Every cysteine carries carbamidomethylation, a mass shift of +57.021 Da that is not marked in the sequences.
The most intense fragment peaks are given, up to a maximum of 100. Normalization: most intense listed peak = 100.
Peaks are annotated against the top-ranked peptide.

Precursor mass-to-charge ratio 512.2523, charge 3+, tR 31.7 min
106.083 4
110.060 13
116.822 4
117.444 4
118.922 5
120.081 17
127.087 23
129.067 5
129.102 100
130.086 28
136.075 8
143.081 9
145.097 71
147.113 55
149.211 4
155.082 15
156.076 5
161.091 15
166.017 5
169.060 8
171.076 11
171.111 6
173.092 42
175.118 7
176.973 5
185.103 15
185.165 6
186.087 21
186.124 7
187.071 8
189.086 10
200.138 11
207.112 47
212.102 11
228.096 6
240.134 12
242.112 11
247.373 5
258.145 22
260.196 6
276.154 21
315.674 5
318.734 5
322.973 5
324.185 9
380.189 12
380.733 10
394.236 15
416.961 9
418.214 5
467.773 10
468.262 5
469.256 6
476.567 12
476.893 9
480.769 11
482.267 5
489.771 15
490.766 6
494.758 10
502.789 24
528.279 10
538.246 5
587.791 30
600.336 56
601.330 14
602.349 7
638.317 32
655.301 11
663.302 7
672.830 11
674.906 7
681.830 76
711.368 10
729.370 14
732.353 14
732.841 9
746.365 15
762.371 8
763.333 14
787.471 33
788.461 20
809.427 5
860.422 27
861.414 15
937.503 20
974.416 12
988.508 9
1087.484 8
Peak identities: 147.11 = y1, 276.15 = y2, 600.34 = y5, 729.37 = y6, 860.42 = y7, 988.51 = y8, 494.76 = y8++, 587.79 = y10++, 638.32 = y11++, 681.83 = y12++, 732.35 = y13++, 173.09 = b2, 129.10 = y1-H2O, 130.09 = y1-NH3, 258.15 = y2-H2O, 711.37 = y6-H2O, 672.83 = y12-H2O++, 155.08 = b2-H2O, 242.11 = b3-H2O, 145.10 = a2, 161.09 = int TS-CO, 169.06 = int GE-H2O, 171.08 = int TS-H2O, 187.07 = int GE, 189.09 = int TS, 212.10 = int PN
Possible sequences: {"ATSTGEKMEPNIEK": "high, 99%"}
Mods: none | Matched intensity: 52% | Source protein: Iron hydroxamate-binding lipoprotein (BATR1942_19455, A0ABM5M3R6) | Location: 97-110

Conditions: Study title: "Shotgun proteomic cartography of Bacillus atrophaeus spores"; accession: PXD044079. This one is from Bacillus atrophaeus ATCC 9372. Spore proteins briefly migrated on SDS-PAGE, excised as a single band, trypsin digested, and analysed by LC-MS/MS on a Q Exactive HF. Conditions of this sample: strain: ATCC 9372; material: spores; extract: SDS-PAGE single band, trypsin digest. The digest was prepared with trypsin. For these measurements the instrument was Q Exactive HF.